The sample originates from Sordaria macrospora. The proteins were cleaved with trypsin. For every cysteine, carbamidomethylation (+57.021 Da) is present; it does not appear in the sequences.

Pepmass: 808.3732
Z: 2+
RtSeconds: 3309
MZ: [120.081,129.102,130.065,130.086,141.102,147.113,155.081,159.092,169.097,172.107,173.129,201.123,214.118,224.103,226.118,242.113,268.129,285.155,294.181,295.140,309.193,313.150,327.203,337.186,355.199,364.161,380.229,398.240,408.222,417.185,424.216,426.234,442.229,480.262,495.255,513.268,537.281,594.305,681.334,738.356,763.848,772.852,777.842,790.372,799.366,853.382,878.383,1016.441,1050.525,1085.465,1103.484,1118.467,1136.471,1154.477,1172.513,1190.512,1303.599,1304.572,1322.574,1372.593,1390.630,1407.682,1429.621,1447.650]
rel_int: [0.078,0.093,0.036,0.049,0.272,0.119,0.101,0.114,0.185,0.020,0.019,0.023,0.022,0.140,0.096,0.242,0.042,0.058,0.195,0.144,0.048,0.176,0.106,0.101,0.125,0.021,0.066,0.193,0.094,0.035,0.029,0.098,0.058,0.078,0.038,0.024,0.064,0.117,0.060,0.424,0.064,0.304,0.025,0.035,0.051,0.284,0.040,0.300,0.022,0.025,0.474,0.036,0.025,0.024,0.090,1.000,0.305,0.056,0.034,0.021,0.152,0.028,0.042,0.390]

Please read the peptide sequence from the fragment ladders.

The neutral mass calculated from the precursor m/z 808.3732 and charge 2+ is 1614.732 Da.

From the C-terminus, the y series, with water plus one proton (19.018) as its origin:
y1 147.113: +128.095 = K
y2 294.181: +147.068 = F
y3 480.262: +186.081 = W
y4 537.281: +57.019 = G
y5 594.305: +57.024 = G
y6 681.334: +87.029 = S
y7 738.356: +57.022 = G
y8 853.382: +115.026 = D
y9 1016.441: +163.059 = Y
y10 1103.484: +87.043 = S
y11 1190.512: +87.028 = S
y12 1303.599: +113.087 = L/I
y13 1390.630: +87.031 = S
y14 1447.650: +57.020 = G
Taking the last y ion from MH+ leaves 168.09 = a mass that would fit A + P

b ladder as read from the N-terminus, with a proton (1.007) as the base:
b2 169.097: +168.090 = a mass that would fit A + P
b3 226.118: +57.021 = G
b4 313.150: +87.032 = S
b5 426.234: +113.084 = L/I
b6 513.268: +87.034 = S
b 878.383: +365.115 = a gap that this step does not resolve
b 1136.471: +258.088 = maybe E + E
Step from the final b ion to the whole peptide (MH+ - H2O): 461.26 = a gap that this step does not resolve

Sequence with mass gaps: [168.090 Da]GSLSSYDGSGGWFK. L = Leu or Ile.

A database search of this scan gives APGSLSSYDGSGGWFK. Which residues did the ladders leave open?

AP weighs 168.090, for the gap of 168.090.
The whole peptide comes to 1614.731 Da, against 1614.732 measured.

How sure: confident, 99%
Peak identities: Imm-F at 120.081, y1-H2O at 129.102, y1-NH3 at 130.086, a2 at 141.102, y1 at 147.113, internal PG at 155.081, Imm-W at 159.092, b2 at 169.097, internal SL-CO at 173.129, internal SL at 201.123, internal PGS-H2O at 224.103, b3 at 226.118, internal PGS at 242.113, a4 at 285.155, y2 at 294.181, b4-H2O at 295.140, b4 at 313.150, internal PGSL at 355.199, a5 at 398.240, b5-H2O at 408.222, b5 at 426.234, internal PGSLS at 442.229, y3 at 480.262, b6-H2O at 495.255, b6 at 513.268, y4 at 537.281, y5 at 594.305, y6 at 681.334, y7 at 738.356, y15-H2O²⁺ at 763.848, y15²⁺ at 772.852, precursor-H2O²⁺ at 799.366, y8 at 853.382, b9 at 878.383, y9 at 1016.441, y10-H2O at 1085.465, y10 at 1103.484, b13-H2O at 1118.467, b13 at 1136.471, y11-H2O at 1172.513, y11 at 1190.512, y12 at 1303.599, b14 at 1322.574, y13 at 1390.630, y14-H2O at 1429.621, y14 at 1447.650